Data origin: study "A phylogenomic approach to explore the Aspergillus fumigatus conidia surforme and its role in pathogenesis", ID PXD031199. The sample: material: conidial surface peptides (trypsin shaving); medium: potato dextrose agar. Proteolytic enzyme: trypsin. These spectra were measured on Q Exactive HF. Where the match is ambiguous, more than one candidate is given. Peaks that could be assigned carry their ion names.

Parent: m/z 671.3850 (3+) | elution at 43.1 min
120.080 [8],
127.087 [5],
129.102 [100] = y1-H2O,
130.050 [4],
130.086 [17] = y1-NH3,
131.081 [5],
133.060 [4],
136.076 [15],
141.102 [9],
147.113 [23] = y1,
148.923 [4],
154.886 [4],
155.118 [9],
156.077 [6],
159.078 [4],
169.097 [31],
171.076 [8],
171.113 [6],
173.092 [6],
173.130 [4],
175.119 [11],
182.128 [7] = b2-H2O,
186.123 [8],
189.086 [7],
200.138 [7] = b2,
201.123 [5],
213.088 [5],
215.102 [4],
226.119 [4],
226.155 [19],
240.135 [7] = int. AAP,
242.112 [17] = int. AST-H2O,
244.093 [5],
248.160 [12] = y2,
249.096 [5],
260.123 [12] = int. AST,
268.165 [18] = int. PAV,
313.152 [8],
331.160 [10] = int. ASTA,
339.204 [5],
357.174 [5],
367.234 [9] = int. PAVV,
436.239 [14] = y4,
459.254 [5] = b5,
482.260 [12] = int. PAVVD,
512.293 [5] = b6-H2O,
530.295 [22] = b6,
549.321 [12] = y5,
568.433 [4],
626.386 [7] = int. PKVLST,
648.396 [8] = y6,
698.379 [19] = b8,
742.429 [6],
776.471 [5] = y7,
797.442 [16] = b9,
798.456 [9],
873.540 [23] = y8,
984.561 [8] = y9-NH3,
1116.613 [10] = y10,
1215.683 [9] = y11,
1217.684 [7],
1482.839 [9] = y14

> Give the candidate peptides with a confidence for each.
KASTAAPAVVDQPKVLSTTK
Reliability: secure, 99%
Next best: none close

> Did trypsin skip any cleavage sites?
2, on the C-terminal side of K1 and K14.

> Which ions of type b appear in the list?
b2, b5, b6, b8 and b9.